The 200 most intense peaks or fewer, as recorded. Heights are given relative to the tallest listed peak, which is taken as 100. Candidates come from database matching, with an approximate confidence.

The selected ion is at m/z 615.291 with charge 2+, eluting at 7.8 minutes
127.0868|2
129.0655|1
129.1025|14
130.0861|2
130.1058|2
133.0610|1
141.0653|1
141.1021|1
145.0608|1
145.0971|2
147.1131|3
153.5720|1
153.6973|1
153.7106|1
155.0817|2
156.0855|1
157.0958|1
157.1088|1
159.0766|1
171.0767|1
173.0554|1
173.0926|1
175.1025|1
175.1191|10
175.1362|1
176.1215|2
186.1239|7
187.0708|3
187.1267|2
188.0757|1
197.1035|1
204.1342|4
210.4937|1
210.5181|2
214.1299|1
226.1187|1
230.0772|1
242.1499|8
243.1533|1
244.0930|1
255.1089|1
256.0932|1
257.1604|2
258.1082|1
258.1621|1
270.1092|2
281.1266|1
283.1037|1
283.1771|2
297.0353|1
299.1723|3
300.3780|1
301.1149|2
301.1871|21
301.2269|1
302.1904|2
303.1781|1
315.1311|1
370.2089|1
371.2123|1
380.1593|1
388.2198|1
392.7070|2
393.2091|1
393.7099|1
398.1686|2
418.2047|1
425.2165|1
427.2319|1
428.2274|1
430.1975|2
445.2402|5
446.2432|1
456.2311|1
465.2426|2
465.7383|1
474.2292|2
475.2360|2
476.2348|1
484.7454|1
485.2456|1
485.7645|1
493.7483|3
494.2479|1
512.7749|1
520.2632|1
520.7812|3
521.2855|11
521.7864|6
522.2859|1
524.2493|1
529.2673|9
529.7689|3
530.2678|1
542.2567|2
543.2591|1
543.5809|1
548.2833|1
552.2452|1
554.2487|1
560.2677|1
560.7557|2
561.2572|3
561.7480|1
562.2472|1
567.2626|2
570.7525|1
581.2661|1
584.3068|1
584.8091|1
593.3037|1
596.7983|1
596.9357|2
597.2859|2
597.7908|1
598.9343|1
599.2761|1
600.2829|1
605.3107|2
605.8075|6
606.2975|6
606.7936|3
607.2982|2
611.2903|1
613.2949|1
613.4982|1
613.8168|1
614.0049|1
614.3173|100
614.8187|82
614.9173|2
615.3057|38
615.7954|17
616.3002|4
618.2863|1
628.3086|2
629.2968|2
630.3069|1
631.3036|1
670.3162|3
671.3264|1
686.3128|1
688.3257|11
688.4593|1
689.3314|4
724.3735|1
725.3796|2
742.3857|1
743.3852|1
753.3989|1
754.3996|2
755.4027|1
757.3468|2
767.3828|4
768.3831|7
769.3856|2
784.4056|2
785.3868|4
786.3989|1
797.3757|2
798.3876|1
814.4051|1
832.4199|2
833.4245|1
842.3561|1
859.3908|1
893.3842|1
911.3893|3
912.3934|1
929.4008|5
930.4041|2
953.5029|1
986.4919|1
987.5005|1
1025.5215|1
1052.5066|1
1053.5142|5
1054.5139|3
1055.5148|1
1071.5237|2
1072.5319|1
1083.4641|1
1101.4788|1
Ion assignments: none
Hits: none found
Measured neutral mass: 1228.567 Da

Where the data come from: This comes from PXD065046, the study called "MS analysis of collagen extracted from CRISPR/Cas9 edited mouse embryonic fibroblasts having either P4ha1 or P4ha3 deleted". The sample derives from Mus musculus. Experimental condition: material: purified collagen from cell culture medium. Cleavage enzyme: trypsin. MS instrument: Q Exactive HF | fragmentation: HCD.